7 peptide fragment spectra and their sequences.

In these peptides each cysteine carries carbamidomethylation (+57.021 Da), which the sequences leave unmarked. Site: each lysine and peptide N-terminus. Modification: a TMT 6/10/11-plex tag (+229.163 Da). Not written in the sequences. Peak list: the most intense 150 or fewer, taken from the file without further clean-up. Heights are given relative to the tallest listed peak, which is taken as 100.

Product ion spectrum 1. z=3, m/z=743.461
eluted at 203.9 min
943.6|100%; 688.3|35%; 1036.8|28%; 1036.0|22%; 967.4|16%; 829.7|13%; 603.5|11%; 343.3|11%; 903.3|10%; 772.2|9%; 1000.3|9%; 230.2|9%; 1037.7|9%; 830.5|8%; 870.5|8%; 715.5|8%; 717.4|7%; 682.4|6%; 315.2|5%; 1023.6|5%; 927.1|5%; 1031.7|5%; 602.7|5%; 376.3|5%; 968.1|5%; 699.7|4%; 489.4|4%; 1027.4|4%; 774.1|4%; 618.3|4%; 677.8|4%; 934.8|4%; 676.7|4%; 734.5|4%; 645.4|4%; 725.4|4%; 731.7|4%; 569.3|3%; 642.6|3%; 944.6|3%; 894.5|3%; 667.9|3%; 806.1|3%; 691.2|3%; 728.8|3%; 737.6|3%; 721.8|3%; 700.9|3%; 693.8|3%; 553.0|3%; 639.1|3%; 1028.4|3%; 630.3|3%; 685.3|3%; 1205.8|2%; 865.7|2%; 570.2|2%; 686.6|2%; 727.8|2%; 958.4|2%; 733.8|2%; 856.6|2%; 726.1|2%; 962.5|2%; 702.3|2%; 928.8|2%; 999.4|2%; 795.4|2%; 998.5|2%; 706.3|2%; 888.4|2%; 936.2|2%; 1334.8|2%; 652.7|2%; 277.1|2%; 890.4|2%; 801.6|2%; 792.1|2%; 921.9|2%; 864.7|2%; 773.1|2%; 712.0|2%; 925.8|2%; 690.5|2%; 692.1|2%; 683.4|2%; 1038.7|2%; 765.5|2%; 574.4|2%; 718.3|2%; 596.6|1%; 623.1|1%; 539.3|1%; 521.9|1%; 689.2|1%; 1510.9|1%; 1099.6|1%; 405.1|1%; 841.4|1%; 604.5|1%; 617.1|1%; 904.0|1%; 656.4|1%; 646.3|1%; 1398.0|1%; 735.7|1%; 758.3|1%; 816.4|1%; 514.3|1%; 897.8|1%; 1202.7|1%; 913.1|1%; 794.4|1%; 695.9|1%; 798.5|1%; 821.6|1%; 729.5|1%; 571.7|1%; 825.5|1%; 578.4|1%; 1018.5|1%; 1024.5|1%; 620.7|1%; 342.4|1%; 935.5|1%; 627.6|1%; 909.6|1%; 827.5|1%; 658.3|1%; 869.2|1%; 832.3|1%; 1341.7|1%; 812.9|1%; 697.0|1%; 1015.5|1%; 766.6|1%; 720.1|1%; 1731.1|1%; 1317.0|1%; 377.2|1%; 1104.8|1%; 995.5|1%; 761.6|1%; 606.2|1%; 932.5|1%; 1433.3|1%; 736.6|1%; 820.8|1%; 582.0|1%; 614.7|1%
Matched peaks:
  376.3 y1 +K
  489.4 y2 +L
  618.3 y3 +E
  553.0 y5²⁺ +KE
  1205.8 y6 +T
  603.5 y6²⁺
  667.9 y7²⁺ +E
  717.4 y8²⁺ +V
  774.1 y9²⁺ +L
  943.6 y12²⁺ +PEI
  343.3 b1 +L
  569.3 b3 +PE
  682.4 b4 +I
  894.5 b6 +LV
  1023.6 b7 +E
  806.1 b10²⁺ +TKE
  870.5 b11²⁺ +E
  927.1 b12²⁺ +L
  315.2 a1
  737.6 precursor-H2O³⁺
  377.2 y1 13C
  683.4 b4 13C
  1024.5 b7 13C
Best match: LPEILVETKEELK - 0.99
Mods: only the fixed ones
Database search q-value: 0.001
Species: Rattus norvegicus

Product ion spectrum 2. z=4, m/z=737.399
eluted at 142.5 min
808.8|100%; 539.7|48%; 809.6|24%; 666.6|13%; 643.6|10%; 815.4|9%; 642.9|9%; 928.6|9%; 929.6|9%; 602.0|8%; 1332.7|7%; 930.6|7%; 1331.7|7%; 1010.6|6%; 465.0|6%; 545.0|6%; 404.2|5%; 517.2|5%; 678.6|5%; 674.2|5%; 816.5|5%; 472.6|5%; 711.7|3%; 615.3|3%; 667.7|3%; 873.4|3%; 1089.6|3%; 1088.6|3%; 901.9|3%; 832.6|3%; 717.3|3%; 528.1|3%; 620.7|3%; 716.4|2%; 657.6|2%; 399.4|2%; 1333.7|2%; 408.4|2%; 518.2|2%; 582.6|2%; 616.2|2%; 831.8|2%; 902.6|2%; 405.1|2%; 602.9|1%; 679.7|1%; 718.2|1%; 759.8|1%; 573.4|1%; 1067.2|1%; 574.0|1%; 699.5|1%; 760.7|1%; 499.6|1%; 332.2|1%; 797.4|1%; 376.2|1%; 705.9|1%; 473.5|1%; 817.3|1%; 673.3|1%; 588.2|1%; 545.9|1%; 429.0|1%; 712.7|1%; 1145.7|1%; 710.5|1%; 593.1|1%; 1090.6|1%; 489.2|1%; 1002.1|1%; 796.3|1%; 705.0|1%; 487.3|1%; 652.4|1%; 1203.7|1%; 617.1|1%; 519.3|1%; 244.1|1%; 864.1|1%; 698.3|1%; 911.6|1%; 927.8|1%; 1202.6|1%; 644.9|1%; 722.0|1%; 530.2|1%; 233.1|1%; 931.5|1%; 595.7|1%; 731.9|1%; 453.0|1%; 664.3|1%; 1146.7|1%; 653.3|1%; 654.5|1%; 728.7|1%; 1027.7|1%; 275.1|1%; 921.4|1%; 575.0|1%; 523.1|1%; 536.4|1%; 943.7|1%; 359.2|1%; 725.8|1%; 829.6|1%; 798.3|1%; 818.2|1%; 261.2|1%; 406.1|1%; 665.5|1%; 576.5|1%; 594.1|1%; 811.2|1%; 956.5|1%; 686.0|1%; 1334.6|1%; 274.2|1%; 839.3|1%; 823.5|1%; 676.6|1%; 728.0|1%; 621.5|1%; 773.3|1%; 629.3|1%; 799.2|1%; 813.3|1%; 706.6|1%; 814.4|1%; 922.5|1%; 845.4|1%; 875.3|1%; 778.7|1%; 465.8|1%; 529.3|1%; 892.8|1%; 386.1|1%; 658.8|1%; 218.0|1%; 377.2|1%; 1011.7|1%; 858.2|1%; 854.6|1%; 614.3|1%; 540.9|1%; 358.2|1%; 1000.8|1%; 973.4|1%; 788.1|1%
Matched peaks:
  642.9 y7²⁺
  678.6 y8²⁺ +A
  808.8 y10²⁺ +PY
  539.7 y10³⁺
  873.4 y11²⁺ +E
  901.9 y12²⁺ +G
  711.7 y15³⁺ +LCG
  615.3 b4
  716.4 b5 +T
  815.4 b6 +V
  928.6 b7 +L
  1088.6 b8 +C
  602.0 b10²⁺ +GG
  1331.7 b11 +E
  666.6 b11²⁺
  616.2 b4 13C
  816.5 b6 13C
Best match: EQGATVLCGGEPYAPEDPKLK - 0.99
Mods: only the fixed ones
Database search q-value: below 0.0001
Species: Rattus norvegicus

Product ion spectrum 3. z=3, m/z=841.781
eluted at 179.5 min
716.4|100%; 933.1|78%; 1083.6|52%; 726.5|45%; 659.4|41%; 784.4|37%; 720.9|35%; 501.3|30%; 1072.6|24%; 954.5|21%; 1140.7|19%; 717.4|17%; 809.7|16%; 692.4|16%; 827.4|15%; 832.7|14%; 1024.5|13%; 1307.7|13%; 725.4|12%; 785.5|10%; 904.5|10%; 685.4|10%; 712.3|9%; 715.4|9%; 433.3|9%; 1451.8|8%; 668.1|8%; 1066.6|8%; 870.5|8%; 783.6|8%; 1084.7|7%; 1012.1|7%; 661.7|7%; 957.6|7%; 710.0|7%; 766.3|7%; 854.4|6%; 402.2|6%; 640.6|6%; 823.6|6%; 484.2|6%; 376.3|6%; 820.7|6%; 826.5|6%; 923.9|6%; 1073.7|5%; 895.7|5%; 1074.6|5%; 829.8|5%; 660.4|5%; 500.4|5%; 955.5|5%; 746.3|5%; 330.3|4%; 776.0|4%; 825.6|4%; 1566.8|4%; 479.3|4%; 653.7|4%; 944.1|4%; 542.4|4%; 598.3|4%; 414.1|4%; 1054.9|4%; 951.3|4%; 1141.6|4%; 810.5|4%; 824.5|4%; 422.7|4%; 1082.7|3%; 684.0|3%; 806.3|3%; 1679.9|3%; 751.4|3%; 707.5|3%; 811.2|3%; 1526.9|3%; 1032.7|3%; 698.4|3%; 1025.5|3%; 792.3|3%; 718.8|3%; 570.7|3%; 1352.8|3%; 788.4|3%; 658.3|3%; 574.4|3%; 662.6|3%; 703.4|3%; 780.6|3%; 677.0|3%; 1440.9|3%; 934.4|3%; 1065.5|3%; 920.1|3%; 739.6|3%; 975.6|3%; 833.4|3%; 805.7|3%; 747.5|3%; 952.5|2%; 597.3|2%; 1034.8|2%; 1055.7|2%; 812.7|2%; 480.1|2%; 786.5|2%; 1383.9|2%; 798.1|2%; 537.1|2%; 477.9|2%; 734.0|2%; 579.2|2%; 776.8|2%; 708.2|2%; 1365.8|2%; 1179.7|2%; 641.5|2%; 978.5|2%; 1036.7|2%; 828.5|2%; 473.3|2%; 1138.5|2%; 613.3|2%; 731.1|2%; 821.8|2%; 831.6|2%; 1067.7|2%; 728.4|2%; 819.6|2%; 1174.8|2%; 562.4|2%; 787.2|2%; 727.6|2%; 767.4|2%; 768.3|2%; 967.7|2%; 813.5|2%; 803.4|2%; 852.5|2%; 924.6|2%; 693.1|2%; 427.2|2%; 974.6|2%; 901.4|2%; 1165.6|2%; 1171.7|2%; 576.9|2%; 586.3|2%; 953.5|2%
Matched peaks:
  376.3 y1 +K
  433.3 y2 +G
  562.4 y3 +E
  659.4 y4 +P
  716.4 y5 +G
  957.6 y7 +LQ
  1072.6 y8 +D
  692.4 y11²⁺ +PDV
  720.9 y12²⁺ +G
  870.5 y15²⁺ +GLE
  1012.1 y18²⁺ +PSV
  402.2 b2 +GD
  501.3 b3 +V
  598.3 b4 +P
  685.4 b5 +S
  784.4 b6 +V
  954.5 b8 +GL
  1083.6 b9 +E
  1140.7 b10 +G
  1451.8 b13 +PDV
  726.5 b13²⁺
  1566.8 b14 +D
  1679.9 b15 +L
  904.5 b16²⁺ +Q
  933.1 b17²⁺ +G
  698.4 y5-H2O
  826.5 y6-H2O
  827.4 y6-NH3
  668.1 b12-H2O²⁺
  473.3 a3
  712.3 y12-NH3²⁺ or y12-H2O²⁺
  660.4 y4 13C
  717.4 y5 13C
  828.5 y6-NH3 13C
  955.5 b8 13C
  1073.7 y8 13C
  1084.7 b9 13C
  1141.6 b10 13C
Best match: GDVPSVGLEGPDVDLQGPEGK - 0.99
Mods: only the fixed ones
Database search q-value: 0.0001
Species: Rattus norvegicus

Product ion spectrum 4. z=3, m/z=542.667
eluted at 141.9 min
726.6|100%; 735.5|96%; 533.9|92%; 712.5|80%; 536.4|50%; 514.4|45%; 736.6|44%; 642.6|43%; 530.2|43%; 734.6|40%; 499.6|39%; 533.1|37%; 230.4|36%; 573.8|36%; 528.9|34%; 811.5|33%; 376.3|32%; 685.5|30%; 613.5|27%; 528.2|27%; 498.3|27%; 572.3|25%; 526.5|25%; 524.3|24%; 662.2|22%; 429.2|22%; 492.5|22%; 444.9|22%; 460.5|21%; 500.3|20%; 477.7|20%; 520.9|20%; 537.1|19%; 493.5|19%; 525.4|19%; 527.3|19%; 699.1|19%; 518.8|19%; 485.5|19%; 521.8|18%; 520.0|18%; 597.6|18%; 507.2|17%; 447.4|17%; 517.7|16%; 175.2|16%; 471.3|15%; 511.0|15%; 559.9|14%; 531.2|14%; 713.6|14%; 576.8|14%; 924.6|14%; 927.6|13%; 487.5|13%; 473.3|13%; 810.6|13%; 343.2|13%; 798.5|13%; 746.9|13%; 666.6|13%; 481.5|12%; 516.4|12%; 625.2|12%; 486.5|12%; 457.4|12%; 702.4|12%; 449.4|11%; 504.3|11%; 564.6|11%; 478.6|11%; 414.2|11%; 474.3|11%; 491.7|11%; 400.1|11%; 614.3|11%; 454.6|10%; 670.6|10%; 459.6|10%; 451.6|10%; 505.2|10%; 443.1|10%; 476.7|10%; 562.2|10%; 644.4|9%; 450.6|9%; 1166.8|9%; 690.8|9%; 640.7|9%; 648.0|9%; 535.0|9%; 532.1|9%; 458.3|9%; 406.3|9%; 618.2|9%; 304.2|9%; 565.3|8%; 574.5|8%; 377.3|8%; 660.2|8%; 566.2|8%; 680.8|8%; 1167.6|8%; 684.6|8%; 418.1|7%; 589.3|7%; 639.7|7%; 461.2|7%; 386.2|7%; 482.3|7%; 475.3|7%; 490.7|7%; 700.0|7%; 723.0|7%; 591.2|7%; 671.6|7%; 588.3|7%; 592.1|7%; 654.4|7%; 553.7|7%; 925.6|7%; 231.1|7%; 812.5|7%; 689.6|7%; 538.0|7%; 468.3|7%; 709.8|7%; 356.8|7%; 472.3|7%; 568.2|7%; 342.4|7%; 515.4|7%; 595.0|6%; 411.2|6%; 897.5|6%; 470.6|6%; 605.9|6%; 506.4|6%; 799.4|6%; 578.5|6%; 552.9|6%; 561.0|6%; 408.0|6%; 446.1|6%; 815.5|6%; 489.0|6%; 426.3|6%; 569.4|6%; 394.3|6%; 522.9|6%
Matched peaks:
  175.2 y1 +R
  304.2 y2 +E
  589.3 y4 +ER
  702.4 y5 +L
  815.5 y6 +L
  564.6 y10²⁺
  642.6 y12²⁺ +GV
  343.2 b1 +L
  499.6 b3 +GV
  613.5 b5 +GG
  712.5 b6 +V
  356.8 b6²⁺
  811.5 b7 +V
  406.3 b7²⁺
  924.6 b8 +L
  1166.8 b10 +LE
  662.2 b11²⁺ +R
  726.6 b12²⁺ +E
  471.3 a3
  537.1 precursor-H2O³⁺
  713.6 b6 13C
  812.5 b7 13C
  925.6 b8 13C
  1167.6 b10 13C
Best match: LGVGGVVLLERER - 0.99
Mods: only the fixed ones
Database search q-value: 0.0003
Species: Rattus norvegicus

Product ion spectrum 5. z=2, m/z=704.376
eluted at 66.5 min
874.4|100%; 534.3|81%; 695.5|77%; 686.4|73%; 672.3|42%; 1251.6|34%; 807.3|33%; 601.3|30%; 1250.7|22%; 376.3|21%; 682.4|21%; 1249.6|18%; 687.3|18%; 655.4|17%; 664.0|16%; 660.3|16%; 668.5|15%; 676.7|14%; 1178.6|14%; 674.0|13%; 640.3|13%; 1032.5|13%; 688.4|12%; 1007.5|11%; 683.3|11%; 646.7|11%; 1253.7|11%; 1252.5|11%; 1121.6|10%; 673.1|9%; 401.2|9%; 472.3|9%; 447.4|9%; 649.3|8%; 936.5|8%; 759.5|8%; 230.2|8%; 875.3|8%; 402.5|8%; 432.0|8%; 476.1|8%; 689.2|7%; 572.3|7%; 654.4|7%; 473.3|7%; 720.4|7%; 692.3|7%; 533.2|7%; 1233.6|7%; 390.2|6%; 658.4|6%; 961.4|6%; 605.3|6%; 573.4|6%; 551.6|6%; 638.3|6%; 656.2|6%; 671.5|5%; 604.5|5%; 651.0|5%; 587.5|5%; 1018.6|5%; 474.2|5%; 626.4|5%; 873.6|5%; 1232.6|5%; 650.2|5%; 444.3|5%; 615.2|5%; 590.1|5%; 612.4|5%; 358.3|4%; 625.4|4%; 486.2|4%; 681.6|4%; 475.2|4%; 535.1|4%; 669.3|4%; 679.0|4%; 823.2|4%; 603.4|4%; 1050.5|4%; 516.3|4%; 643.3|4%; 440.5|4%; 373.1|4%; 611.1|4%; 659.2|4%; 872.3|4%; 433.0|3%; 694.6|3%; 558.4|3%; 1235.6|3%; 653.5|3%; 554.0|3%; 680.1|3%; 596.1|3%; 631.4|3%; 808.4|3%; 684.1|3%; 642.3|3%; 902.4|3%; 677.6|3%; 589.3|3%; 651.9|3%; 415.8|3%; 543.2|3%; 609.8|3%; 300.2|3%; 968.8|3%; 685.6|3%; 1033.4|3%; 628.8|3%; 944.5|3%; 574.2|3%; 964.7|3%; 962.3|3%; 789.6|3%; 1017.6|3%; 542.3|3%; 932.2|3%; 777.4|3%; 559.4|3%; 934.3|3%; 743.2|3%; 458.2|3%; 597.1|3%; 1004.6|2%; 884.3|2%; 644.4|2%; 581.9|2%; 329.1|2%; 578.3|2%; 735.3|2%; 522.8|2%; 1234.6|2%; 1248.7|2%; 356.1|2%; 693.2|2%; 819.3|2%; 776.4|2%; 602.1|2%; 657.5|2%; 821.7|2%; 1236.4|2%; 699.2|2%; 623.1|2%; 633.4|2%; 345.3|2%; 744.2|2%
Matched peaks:
  376.3 y1 +K
  447.4 y2 +A
  534.3 y3 +S
  649.3 y4 +D
  720.4 y5 +A
  807.3 y6 +S
  936.5 y7 +E
  1007.5 y8 +A
  1121.6 y9 +N
  401.2 b2 +GN
  472.3 b3 +A
  601.3 b4 +E
  688.4 b5 +S
  759.5 b6 +A
  874.4 b7 +D
  961.4 b8 +S
  1032.5 b9 +A
  358.3 y1-H2O
  516.3 y3-H2O
  631.4 y4-H2O
  444.3 a3
  660.3 a5
  695.5 precursor-H2O²⁺
  535.1 y3 13C
  602.1 b4 13C
  808.4 y6 13C
  875.3 b7 13C
  962.3 b8 13C
  1033.4 b9 13C
Best match: GNAESADSAK - 0.99
Mods: only the fixed ones
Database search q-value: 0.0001

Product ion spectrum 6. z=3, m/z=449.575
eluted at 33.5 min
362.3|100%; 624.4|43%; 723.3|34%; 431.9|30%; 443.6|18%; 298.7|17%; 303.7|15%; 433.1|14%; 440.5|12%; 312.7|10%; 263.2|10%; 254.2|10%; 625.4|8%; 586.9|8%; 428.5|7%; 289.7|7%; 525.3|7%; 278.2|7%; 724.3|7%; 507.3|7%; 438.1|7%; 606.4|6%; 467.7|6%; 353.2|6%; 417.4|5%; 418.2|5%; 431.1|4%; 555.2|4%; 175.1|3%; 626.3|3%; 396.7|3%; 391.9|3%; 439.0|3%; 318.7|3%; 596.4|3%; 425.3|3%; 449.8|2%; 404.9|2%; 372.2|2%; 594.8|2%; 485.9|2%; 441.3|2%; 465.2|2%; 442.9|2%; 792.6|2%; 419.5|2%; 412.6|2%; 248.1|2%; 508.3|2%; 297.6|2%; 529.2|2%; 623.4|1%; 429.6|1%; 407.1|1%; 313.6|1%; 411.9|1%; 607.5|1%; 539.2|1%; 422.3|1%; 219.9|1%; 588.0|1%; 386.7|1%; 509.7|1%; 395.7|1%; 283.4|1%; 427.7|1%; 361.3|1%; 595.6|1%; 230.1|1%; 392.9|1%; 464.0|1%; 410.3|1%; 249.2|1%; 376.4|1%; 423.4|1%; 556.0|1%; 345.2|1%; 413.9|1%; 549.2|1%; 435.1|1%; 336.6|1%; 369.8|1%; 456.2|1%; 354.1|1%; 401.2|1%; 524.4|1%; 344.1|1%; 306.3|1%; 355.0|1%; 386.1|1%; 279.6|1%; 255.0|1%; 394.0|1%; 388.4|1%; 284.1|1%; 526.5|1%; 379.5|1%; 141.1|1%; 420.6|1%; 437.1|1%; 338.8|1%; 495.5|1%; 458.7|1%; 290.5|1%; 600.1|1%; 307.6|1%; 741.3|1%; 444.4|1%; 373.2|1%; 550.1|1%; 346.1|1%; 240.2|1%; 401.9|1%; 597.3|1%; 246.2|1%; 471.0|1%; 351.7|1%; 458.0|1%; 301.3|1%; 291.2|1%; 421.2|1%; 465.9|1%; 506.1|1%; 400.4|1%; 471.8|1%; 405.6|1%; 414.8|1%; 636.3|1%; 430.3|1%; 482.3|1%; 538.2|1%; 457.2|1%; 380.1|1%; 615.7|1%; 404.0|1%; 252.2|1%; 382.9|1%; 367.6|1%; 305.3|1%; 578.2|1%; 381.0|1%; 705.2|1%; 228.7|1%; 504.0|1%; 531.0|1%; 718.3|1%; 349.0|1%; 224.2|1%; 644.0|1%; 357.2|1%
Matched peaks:
  175.1 y1 +R
  555.2 y4 +HQD
  278.2 y4²⁺
  723.3 y6 +PA
  362.3 y6²⁺
  525.3 b3 +AHS
  263.2 b3²⁺
  624.4 b4 +V
  312.7 b4²⁺
  396.7 b6²⁺ +PA
  586.9 b9²⁺ +HQD
  507.3 b3-H2O
  254.2 b3-H2O²⁺
  606.4 b4-H2O
  303.7 b4-H2O²⁺ or y8³⁺
  443.6 precursor-H2O³⁺
  508.3 b3-H2O 13C
  556.0 y4 13C
  607.5 b4-H2O 13C
  625.4 b4 13C
  724.3 y6 13C
Best match: AHSVPAHQDR - 0.99
Mods: only the fixed ones
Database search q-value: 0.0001
Species: Rattus norvegicus

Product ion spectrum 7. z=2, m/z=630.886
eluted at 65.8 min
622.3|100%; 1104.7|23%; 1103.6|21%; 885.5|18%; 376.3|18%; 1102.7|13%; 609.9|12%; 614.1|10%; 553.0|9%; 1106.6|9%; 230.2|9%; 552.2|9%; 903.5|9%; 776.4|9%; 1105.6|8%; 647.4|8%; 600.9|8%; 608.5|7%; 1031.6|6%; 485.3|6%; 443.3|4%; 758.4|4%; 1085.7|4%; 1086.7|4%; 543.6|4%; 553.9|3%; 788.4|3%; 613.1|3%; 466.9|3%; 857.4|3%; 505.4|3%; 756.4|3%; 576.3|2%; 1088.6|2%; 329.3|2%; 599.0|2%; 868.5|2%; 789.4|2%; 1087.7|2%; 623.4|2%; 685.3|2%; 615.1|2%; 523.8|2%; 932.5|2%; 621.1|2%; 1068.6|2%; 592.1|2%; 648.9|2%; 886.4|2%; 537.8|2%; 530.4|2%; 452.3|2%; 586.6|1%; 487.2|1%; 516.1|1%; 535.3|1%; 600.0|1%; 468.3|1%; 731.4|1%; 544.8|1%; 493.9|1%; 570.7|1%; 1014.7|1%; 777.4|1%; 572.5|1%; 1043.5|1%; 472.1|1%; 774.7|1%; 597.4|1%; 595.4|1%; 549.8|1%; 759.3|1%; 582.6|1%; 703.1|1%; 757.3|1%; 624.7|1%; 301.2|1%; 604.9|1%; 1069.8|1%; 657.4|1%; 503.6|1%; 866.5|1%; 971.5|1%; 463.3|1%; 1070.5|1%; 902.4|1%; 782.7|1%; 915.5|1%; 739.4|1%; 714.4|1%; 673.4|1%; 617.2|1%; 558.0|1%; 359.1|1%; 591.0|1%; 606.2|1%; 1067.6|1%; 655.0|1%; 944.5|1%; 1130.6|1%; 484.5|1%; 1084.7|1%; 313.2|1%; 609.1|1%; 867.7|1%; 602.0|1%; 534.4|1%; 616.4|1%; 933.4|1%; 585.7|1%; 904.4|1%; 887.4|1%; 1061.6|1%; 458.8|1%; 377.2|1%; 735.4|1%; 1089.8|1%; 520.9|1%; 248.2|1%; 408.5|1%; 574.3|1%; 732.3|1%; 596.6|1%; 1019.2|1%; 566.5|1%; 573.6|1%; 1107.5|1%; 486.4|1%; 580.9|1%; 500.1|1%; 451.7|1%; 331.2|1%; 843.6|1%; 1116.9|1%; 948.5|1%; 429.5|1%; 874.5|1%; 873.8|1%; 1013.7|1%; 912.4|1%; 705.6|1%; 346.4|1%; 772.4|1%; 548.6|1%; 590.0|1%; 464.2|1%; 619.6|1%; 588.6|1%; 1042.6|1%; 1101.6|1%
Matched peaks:
  376.3 y1 +K
  505.4 y2 +E
  576.3 y3 +A
  647.4 y4 +A
  776.4 y5 +E
  466.9 y6²⁺ +R
  329.3 b1 +V
  485.3 b2 +R
  756.4 b5 +EAA
  885.5 b6 +E
  443.3 b6²⁺
  758.4 y5-H2O
  868.5 b6-NH3
  857.4 a6
  377.2 y1 13C
  486.4 b2 13C
  757.3 b5 13C
  759.3 y5-H2O 13C
  777.4 y5 13C
  886.4 b6 13C
Best match: VREAAEK - 0.99
Mods: only the fixed ones
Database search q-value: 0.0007

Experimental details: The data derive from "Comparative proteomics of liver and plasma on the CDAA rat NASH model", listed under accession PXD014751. Sample species: Rattus norvegicus. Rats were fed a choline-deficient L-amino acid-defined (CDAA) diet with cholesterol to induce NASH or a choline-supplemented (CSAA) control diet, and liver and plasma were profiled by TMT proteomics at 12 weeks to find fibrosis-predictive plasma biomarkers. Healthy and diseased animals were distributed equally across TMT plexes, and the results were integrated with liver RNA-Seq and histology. Experimental condition: strain: Han Wistar (RjHan:WI); time: 12 weeks on diet; diet: CDAA and CSAA animals mixed in one TMT plex. The digesting enzyme was trypsin. The measurements used Orbitrap Fusion Lumos as the mass spectrometer and CID for fragmentation. Fragment tolerance: 0.5 m/z.